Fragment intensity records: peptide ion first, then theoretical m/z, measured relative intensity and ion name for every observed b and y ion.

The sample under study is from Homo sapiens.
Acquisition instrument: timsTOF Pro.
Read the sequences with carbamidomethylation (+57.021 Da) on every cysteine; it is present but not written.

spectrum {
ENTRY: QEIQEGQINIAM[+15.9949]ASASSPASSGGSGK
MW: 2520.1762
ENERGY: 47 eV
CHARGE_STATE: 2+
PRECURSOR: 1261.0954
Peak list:
258.108 (74) (b2)
371.193 (52) (b3)
492.241 (56) (y6)
499.251 (12) (b4)
579.273 (65) (y7)
628.294 (44) (b5)
685.315 (11) (b6)
747.363 (100) (y9)
813.374 (27) (b7)
834.395 (11) (y10)
921.427 (24) (y11)
926.458 (57) (b8)
992.464 (23) (y12)
1079.496 (55) (y13)
1150.533 (77) (y14)
1153.585 (25) (b10)
1224.622 (25) (b11)
1297.569 (23) (y15)
1368.606 (25) (y16)
1371.657 (48) (b12)
1529.726 (11) (b14)
}

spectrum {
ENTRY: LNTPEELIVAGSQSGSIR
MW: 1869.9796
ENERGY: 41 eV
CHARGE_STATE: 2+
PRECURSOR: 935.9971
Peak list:
228.134 (100) (b2)
329.182 (58) (b3)
432.257 (75) (y4)
519.289 (60) (y5)
555.277 (45) (b5)
647.347 (10) (y6)
684.320 (37) (b6)
734.379 (60) (y7)
791.401 (71) (y8)
797.404 (23) (b7)
862.438 (90) (y9)
910.488 (22) (b8)
961.506 (70) (y10)
1009.556 (45) (b9)
1074.590 (27) (y11)
1080.594 (21) (b10)
1137.615 (50) (b11)
1187.674 (66) (y12)
1224.647 (53) (b12)
1542.812 (28) (y15)
}

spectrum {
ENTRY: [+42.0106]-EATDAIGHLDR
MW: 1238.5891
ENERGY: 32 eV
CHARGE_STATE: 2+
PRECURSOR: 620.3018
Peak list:
344.145 (50) (b3)
403.230 (71) (y3)
459.172 (53) (b4)
530.209 (74) (b5)
540.289 (24) (y4)
597.310 (100) (y5)
643.293 (48) (b6)
710.394 (73) (y6)
781.432 (66) (y7)
896.458 (9) (y8)
997.506 (34) (y9)
1065.485 (47) (b10)
1068.543 (65) (y10)
}

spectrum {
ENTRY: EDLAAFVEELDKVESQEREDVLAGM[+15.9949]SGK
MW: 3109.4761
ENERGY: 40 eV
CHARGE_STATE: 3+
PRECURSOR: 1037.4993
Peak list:
245.077 (9) (b2)
358.161 (100) (b3)
429.198 (59) (b4)
495.223 (20) (y5)
500.235 (51) (b5)
566.260 (44) (y6)
647.304 (23) (b6)
654.317 (57) (y12^2)
746.372 (34) (b7)
778.413 (39) (y8)
875.917 (42) (y16^2)
893.440 (43) (y9)
939.965 (55) (y17^2)
997.478 (57) (y18^2)
1004.457 (40) (b9)
1118.542 (39) (y20^2)
1183.063 (45) (y21^2)
1232.568 (44) (b11)
1232.597 (23) (y22^2)
1306.131 (23) (y23^2)
1377.169 (55) (y25^2)
1410.666 (56) (b25^2)
}

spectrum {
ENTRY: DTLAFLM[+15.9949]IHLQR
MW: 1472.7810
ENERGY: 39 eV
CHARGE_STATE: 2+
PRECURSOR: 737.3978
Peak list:
217.082 (39) (b2)
303.178 (56) (y2)
330.166 (69) (b3)
401.203 (64) (b4)
416.262 (57) (y3)
548.271 (27) (b5)
553.320 (100) (y4)
661.356 (54) (b6)
666.405 (61) (y5)
808.391 (21) (b7)
813.440 (63) (y6)
921.475 (21) (b8)
926.524 (32) (y7)
1058.534 (11) (b9)
1073.592 (58) (y8)
1144.630 (23) (y9)
1299.677 (28) (b11)
}

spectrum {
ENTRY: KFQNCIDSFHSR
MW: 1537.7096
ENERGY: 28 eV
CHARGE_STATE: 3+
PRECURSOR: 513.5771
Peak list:
262.151 (12) (y2)
273.643 (15) (y4^2)
276.171 (19) (b2)
317.159 (18) (y5^2)
339.655 (16) (b5^2)
374.672 (25) (y6^2)
399.210 (46) (y3)
404.229 (16) (b3)
511.230 (20) (y8^2)
518.272 (18) (b4)
546.278 (18) (y4)
568.251 (16) (y9^2)
633.310 (53) (y5)
678.303 (26) (b5)
705.815 (9) (y11^2)
748.337 (100) (y6)
791.387 (20) (b6)
861.421 (15) (y7)
906.414 (14) (b7)
993.446 (9) (b8)
1021.452 (7) (y8)
1135.495 (13) (y9)
}

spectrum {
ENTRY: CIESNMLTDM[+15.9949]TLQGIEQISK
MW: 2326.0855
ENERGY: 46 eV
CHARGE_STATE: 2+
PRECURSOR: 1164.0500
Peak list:
234.145 (100) (y2)
347.229 (63) (y3)
475.287 (60) (y4)
604.330 (71) (y5)
717.414 (34) (y6)
735.280 (45) (b6)
774.436 (85) (y7)
902.494 (51) (y8)
1015.578 (40) (y9)
1116.626 (6) (y10)
1263.661 (14) (y11)
1312.522 (25) (b11)
1378.688 (6) (y12)
1425.606 (6) (b12)
1479.736 (8) (y13)
1553.664 (22) (b13)
}

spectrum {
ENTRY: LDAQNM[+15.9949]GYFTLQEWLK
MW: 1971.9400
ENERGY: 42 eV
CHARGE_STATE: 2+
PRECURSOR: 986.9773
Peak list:
260.197 (76) (y2)
300.155 (56) (b3)
428.214 (10) (b4)
446.276 (38) (y3)
542.257 (49) (b5)
575.319 (24) (y4)
689.292 (77) (b6)
703.377 (42) (y5)
746.314 (26) (b7)
816.461 (100) (y6)
909.377 (25) (b8)
917.509 (48) (y7)
1064.578 (24) (y8)
1157.493 (11) (b10)
1270.577 (48) (b11)
1284.662 (25) (y10)
1431.698 (45) (y11)
1545.741 (34) (y12)
}

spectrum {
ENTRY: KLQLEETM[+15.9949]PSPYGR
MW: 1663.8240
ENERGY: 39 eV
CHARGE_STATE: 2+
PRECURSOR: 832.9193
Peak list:
232.140 (58) (y2)
242.186 (36) (b2)
370.245 (65) (b3)
483.329 (35) (b4)
492.257 (30) (y4)
579.289 (30) (y5)
612.372 (41) (b5)
676.341 (72) (y6)
741.414 (51) (b6)
823.377 (28) (y7)
842.462 (22) (b7)
924.424 (100) (y8)
989.497 (36) (b8)
1053.467 (15) (y9)
1173.582 (13) (b10)
1182.510 (32) (y10)
1295.594 (9) (y11)
}

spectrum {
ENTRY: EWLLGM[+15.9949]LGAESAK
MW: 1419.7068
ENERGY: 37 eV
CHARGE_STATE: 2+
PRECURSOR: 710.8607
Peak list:
305.182 (50) (y3)
316.129 (100) (b2)
429.213 (34) (b3)
434.225 (19) (y4)
505.262 (28) (y5)
542.297 (12) (b4)
562.283 (22) (y6)
599.319 (10) (b5)
675.367 (29) (y7)
746.354 (9) (b6)
822.403 (4) (y8)
879.424 (50) (y9)
992.508 (16) (y10)
1105.592 (10) (y11)
}

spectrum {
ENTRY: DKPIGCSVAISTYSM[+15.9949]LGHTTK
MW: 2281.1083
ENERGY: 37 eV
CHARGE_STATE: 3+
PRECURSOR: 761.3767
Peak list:
402.208 (99) (y7^2)
464.731 (78) (b9^2)
511.287 (16) (b5)
564.790 (91) (b11^2)
671.318 (49) (b6)
758.350 (38) (b7)
762.890 (78) (y14^2)
803.408 (59) (y7)
857.419 (41) (b8)
890.440 (100) (y8)
928.456 (64) (b9)
1020.000 (93) (y19^2)
1053.503 (48) (y9)
}